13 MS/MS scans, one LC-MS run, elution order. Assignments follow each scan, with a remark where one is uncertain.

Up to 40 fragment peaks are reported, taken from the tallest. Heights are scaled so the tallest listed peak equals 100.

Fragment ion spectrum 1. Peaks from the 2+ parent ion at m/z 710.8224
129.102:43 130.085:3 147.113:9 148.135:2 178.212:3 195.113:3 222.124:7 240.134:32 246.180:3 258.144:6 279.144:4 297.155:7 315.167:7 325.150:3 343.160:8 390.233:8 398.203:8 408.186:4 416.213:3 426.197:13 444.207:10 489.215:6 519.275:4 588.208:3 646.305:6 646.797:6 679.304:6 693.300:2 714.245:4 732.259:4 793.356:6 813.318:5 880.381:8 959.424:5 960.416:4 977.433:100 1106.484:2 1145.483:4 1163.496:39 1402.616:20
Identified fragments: y1 147.113; y2 246.180; y4 390.233; y5 519.275; y6 679.304; y7 793.356; y8 880.381; y9 977.433; y9++ 489.215; y10 1106.484; y11 1163.496; y12++ 646.305; b2 258.144; b3 315.167; b4 444.207; y1-H2O 129.102; y1-NH3 130.085; y9-H2O 959.424; y9-NH3 960.416; y11-H2O 1145.483; b2-H2O 240.134; b3-H2O 297.155; b4-H2O 426.197; a4 416.213; int PSNC(cam)E 588.208
Assignment: EKGEPSNC(cam)EGSVK - 99%
Chemical formula: C56H93N17O24S; Mass error: +0.2 ppm; Stretches of unproven order: G10-S11

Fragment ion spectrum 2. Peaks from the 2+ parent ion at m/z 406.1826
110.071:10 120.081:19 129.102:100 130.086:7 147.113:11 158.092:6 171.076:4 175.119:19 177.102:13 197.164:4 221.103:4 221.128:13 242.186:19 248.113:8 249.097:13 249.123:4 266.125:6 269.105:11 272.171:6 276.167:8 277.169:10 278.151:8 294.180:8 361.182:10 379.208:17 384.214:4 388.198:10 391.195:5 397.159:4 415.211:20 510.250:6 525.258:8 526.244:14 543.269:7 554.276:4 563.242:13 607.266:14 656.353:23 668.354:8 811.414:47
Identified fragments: y1 175.119; y3 361.182; y5 563.242; b2 249.123; y1-NH3 158.092; a2 221.128; imm F 120.081
Assignment: TFSDEGR - 45%; alternatively something else - 55%

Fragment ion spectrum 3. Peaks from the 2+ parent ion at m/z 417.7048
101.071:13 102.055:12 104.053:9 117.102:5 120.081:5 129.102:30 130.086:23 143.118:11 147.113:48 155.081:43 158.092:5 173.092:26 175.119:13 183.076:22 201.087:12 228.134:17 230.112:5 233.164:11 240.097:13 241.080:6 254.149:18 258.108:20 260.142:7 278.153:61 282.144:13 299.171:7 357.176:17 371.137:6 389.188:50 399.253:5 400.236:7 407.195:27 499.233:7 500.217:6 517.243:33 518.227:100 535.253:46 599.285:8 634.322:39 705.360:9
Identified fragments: y1 147.113; y2 278.153; y3 407.195; y4 535.253; y5 634.322; y6 705.360; b2 201.087; y1-H2O 129.102; y1-NH3 130.086; y2-H2O 260.142; y3-H2O 389.188; y4-H2O 517.243; y4-NH3 518.227; b2-H2O 183.076; b3-H2O 282.144; a1 102.055; a2 173.092; int VQ 228.134; int QE-CO 230.112; int QE-H2O 240.097; int QE 258.108; int AVQ 299.171; int VQE 357.176; imm Q 101.071; imm M 104.053
Assignment: EAVQEMK - 99%
Chemical formula: C34H59N9O13S; Mass error: -0.3 ppm; Stretches of unproven order: none

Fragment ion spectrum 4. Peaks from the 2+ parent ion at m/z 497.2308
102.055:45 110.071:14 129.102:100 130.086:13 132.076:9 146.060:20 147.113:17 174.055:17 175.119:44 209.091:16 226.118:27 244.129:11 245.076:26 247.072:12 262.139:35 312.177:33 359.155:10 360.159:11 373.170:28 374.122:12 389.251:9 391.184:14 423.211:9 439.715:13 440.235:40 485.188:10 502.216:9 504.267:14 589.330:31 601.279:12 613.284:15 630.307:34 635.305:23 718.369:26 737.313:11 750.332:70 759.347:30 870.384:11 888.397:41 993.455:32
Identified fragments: y1 147.113; y2 262.139; y3 391.184; y4 504.267; y5 635.305; y6 750.332; y7++ 439.715; b2 244.129; b3 359.155; y1-H2O 129.102; y1-NH3 130.086; y3-H2O 373.170; b2-H2O 226.118; prec 993.455; int DML 360.159; imm E 102.055
Assignment: DKDMLEDK - 99%
Chemical formula: C40H68N10O17S; Mass error: -1.4 ppm; Stretches of unproven order: none

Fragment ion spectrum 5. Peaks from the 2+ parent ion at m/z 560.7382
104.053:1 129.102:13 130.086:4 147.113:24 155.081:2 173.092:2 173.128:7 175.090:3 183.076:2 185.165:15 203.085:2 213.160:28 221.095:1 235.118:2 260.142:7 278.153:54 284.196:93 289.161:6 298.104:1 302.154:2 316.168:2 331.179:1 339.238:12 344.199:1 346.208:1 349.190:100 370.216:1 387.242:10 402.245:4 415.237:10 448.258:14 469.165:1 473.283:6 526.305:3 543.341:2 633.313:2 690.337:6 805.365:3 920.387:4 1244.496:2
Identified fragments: y3 289.161; y4 402.245; y5 473.283; y6 633.313; y7 690.337; y8 805.365; y9 920.387; b2-H2O 183.076; b3-H2O 298.104; a2 173.092
Assignment: EADDGC(cam)ALGGR - 90%
Chemical formula: C42H69N15O19S; Mass error: +0.3 ppm; Stretches of unproven order: E1-A2, G9-R11

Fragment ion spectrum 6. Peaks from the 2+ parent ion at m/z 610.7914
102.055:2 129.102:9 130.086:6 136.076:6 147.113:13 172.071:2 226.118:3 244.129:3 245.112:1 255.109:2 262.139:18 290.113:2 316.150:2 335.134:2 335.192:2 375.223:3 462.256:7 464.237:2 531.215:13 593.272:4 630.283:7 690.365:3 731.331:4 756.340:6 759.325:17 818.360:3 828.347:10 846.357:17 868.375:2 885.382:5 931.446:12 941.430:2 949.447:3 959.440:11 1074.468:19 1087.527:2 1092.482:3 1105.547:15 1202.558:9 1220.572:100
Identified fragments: y1 147.113; y2 262.139; y3 375.223; y4 462.256; y6 690.365; y9 949.447; y10 1105.547; b5 531.215; b6 630.283; b7 759.325; b8 846.357; b9 959.440; b10 1074.468; y1-H2O 129.102; y1-NH3 130.086; y2-H2O 244.129; y2-NH3 245.112; y10-H2O 1087.527; b2-NH3 255.109; b8-H2O 828.347; b9-H2O 941.430; a7 731.331; a8 818.360; a9 931.446; prec 1220.572; int VES 316.150; imm E 102.055
Assignment: DRGSDVESLDK - 99%
Chemical formula: C48H81N15O22; Mass error: +0.2 ppm; Stretches of unproven order: G3-D5
Probable second peptide in the scan: NGYEYEESTK/2 at m/z 610.26, with b2 172.071; b3 335.134; y3 335.192; y4 464.237; y6 756.340; y7 885.382

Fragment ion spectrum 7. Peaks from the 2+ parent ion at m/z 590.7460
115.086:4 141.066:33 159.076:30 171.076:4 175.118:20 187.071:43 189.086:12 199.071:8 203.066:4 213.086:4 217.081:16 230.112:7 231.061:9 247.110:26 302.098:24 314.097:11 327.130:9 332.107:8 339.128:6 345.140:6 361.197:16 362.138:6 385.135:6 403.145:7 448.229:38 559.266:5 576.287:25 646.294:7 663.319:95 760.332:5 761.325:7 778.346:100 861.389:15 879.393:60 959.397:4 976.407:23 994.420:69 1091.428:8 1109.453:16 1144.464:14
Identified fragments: y1 175.118; y2 361.197; y3 448.229; y4 576.287; y5 663.319; y6 778.346; y7 879.393; y8 994.420; y9 1109.453; b2 187.071; b3 302.098; b4 403.145; y4-NH3 559.266; y5-NH3 646.294; y6-H2O 760.332; y6-NH3 761.325; y7-H2O 861.389; y8-H2O 976.407; y9-H2O 1091.428; b4-H2O 385.135; a2 159.076; int DT-CO 189.086; int DT-H2O 199.071; int DS 203.066; int DT 217.081; int DD 231.061; int DDT-H2O 314.097; int DDT 332.107
Assignment: ADDTDSQSWR - 99%
Chemical formula: C47H69N15O21; Mass error: -1.5 ppm; Stretches of unproven order: none

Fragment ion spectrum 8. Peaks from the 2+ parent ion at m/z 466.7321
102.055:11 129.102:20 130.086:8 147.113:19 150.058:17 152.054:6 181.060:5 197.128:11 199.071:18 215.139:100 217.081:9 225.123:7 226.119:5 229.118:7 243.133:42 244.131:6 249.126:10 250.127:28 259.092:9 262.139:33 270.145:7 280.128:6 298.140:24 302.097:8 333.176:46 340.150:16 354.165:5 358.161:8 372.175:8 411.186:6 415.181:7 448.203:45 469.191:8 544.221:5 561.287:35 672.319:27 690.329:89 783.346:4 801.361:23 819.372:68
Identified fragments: y1 147.113; y2 262.139; y3 333.176; y4 448.203; y5 561.287; y6 690.329; y7 819.372; b2 243.133; b3 372.175; y1-H2O 129.102; y1-NH3 130.086; y2-H2O 244.131; y6-H2O 672.319; y7-H2O 801.361; b2-H2O 225.123; b3-H2O 354.165; a2 215.139; int LD 229.118; int EE 259.092; int DAD 302.097; int ELD-H2O 340.150; int ELD 358.161; int LDAD 415.181; imm E 102.055
Assignment: LEELDADK - 99%
Chemical formula: C39H65N9O17; Mass error: -0.2 ppm; Stretches of unproven order: none

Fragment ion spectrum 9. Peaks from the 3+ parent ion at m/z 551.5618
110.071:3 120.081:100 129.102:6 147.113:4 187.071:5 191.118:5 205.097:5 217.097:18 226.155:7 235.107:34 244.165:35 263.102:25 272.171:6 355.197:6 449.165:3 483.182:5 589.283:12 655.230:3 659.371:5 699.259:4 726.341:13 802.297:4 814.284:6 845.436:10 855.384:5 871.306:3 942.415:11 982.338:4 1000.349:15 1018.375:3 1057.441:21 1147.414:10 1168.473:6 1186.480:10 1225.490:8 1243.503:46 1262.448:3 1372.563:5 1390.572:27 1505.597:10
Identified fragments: y1 147.113; y2 244.165; y5 589.283; y6 726.341; y7 855.384; y8 942.415; y9 1057.441; y10 1186.480; y11 1243.503; y12 1390.572; y13 1505.597; b2 263.102; y1-H2O 129.102; y2-H2O 226.155; y3-H2O 355.197; y10-H2O 1168.473; y11-H2O 1225.490; y12-H2O 1372.563; b11-H2O 1262.448; a2 235.107; int GE 187.071; int FG 205.097; int DFGE 449.165; int EHSE 483.182; imm H 110.071; imm F 120.081
Assignment: FDFGEDSEHSEEPK - 99%
Chemical formula: C71H97N17O29; Mass error: -0.1 ppm; Stretches of unproven order: S10-E12

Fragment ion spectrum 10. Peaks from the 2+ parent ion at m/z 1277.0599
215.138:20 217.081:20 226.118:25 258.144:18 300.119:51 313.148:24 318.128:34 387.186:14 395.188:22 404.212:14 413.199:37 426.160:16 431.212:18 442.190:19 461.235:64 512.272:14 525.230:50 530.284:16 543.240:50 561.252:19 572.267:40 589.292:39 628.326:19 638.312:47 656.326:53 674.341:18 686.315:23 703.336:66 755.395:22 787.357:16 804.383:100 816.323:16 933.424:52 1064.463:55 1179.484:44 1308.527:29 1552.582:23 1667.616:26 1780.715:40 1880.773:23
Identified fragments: y3 404.212; y4 461.235; y5 589.292; y6 703.336; y7 804.383; y8 933.424; y9 1064.463; y10 1179.484; y11 1308.527; y13 1552.582; y14 1667.616; y15 1780.715; b6 561.252; b7 674.341; y2-H2O 258.144; y3-NH3 387.186; y5-NH3 572.267; y6-NH3 686.315; y7-NH3 787.357; b3-H2O 226.118; b4-H2O 313.148; b5-H2O 442.190; b6-H2O 543.240; b7-H2O 656.326; b8-H2O 755.395; int TI 215.138; int SE 217.081; int SET-H2O 300.119; int SET 318.128; int SETI 431.212
Assignment: GSVSETIVIDDEEDMETNQGQEK - 99%
Chemical formula: C102H165N27O47S; Mass error: -0.8 ppm; Stretches of unproven order: G1-T6, D11-E12, Q21-K23

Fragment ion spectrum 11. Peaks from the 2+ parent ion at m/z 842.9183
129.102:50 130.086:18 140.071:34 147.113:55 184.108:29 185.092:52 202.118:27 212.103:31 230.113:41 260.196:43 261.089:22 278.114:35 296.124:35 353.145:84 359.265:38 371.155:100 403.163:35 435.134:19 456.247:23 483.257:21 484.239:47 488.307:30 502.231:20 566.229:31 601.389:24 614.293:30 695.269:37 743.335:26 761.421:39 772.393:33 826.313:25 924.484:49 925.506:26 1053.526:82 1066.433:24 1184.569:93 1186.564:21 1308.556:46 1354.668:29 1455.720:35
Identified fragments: y1 147.113; y2 260.196; y3 359.265; y4 488.307; y5 601.389; y6 761.421; y7 924.484; y8 1053.526; y9 1184.569; y11 1354.668; y12 1455.720; b2 230.113; y1-H2O 129.102; y1-NH3 130.086; b2-H2O 212.103; b4-NH3 371.155; b5-H2O 483.257; b5-NH3 484.239; b6-H2O 614.293; b7-H2O 743.335; b9-H2O 1066.433; b11-H2O 1308.556; a2 202.118; int ME 261.089; int C(cam)LE 403.163; int C(cam)LEV 502.231; int EYC(cam)L 566.229
Assignment: QTTGLMEYC(cam)LEVIK - 99%
Chemical formula: C73H121N17O24S2; Mass error: +0.5 ppm; Stretches of unproven order: Q1-T2, G4-L5

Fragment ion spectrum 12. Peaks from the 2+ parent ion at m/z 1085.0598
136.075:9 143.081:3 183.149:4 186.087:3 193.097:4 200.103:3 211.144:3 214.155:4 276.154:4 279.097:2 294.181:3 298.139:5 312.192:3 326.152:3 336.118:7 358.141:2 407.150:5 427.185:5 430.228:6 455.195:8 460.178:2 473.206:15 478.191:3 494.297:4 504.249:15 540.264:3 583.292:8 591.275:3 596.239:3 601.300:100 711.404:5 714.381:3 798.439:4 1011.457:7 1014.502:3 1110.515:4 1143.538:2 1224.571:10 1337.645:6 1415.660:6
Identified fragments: y2 276.154; y4 430.228; y7 711.404; y8 798.439; y10 1014.502; y11 1143.538; a2 214.155
Assignment: QLPLTSIC(cam)LETDSPALGPEK - 90%
Chemical formula: C94H157N23O33S; Mass error: +0.7 ppm; Stretches of unproven order: Q1-L9, T11-D12, P14-L16, G17-P18, E19-K20

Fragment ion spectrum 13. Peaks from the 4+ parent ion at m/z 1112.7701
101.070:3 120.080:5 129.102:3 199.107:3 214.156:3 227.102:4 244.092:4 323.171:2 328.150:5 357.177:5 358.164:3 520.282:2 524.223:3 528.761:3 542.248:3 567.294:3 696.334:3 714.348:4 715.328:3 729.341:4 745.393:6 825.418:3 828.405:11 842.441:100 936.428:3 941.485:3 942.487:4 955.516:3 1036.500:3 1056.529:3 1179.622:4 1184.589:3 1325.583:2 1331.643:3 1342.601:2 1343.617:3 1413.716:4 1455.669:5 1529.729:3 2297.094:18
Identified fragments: y4 520.282; y6 745.393; y7 842.441; y8 955.516; y10 1179.622; y12 1413.716; y20 2297.094; b3 358.164; b6 729.341; b7 828.405; b8 941.485; b9 1056.529; b9++ 528.761; b10 1184.589; b11 1331.643; y1-H2O 129.102; y7-NH3 825.418; int PE-CO 199.107; int PE 227.102; int NE 244.092; int PPQ 323.171; int PET 328.150; int LDQ 357.177; int PETVD 542.248; int PPQLM 567.294; int PPQLME 696.334; imm Q 101.070; imm F 120.080
Assignment: IEDKNEVLDQFMDSMQLDPETVDNLDAYSHIPPQLMEK - 90%
Chemical formula: C192H299N47O68S3; Mass error: -0.7 ppm; Stretches of unproven order: I1-D3, K4-E6, M12-D18, P19-D26, A27-Y28, S29-H30, P33-Q34, L35-K38

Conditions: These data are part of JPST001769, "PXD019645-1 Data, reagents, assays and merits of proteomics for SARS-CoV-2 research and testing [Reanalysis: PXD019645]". The digesting enzyme was trypsin. MS/MS acquired on Orbitrap Fusion Lumos.